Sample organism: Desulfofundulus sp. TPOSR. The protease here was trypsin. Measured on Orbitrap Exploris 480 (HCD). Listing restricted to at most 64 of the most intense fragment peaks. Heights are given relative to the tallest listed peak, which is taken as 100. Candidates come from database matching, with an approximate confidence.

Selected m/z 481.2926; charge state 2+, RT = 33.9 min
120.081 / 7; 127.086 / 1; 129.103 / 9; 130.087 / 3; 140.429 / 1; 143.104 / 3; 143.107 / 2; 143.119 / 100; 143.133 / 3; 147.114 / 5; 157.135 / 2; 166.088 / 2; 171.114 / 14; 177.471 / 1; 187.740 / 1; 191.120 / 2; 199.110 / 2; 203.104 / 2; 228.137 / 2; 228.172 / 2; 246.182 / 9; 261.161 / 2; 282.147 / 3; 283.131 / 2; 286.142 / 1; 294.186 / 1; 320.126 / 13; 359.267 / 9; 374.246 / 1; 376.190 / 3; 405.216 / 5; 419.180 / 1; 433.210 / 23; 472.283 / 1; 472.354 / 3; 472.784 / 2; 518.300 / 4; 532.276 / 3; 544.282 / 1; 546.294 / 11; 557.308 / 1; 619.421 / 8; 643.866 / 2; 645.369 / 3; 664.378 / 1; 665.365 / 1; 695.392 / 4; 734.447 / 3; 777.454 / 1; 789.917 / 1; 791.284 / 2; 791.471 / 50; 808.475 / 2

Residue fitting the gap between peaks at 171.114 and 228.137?
Peak-to-peak difference 57.023; matches glycine (G), residue mass 57.021.

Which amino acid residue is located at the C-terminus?
Lysine, written K.

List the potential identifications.
GIGDFIIVK
Estimated confidence: almost certain

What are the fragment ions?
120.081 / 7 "imm(F)"; 127.086 / 1 "?"; 129.103 / 9 "y1-H2O"; 130.087 / 3 "y1-NH3"; 140.429 / 1 "?"; 143.104 / 3 "?"; 143.107 / 2 "?"; 143.119 / 100 "a2"; 143.133 / 3 "?"; 147.114 / 5 "y1"; 157.135 / 2 "?"; 166.088 / 2 "?"; 171.114 / 14 "b2"; 177.471 / 1 "?"; 187.740 / 1 "?"; 191.120 / 2 "?"; 199.110 / 2 "?"; 203.104 / 2 "?"; 228.137 / 2 "b3"; 228.172 / 2 "y2-H2O"; 246.182 / 9 "y2"; 261.161 / 2 "internal-FI"; 282.147 / 3 "?"; 283.131 / 2 "?"; 286.142 / 1 "internal-IGD"; 294.186 / 1 "?"; 320.126 / 13 "internal-GDF"; 359.267 / 9 "y3"; 374.246 / 1 "internal-FII"; 376.190 / 3 "internal-DFI"; 405.216 / 5 "?"; 419.180 / 1 "?"; 433.210 / 23 "internal-IGDF"; 472.283 / 1 "prec-H2O++"; 472.354 / 3 "y4"; 472.784 / 2 "prec-NH3++"; 518.300 / 4 "?"; 532.276 / 3 "?"; 544.282 / 1 "?"; 546.294 / 11 "?"; 557.308 / 1 "?"; 619.421 / 8 "y5"; 643.866 / 2 "?"; 645.369 / 3 "?"; 664.378 / 1 "?"; 665.365 / 1 "?"; 695.392 / 4 "?"; 734.447 / 3 "y6"; 777.454 / 1 "?"; 789.917 / 1 "?"; 791.284 / 2 "?"; 791.471 / 50 "y7"; 808.475 / 2 "?"

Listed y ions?
y1, y2, y3, y4, y5, y6 and y7.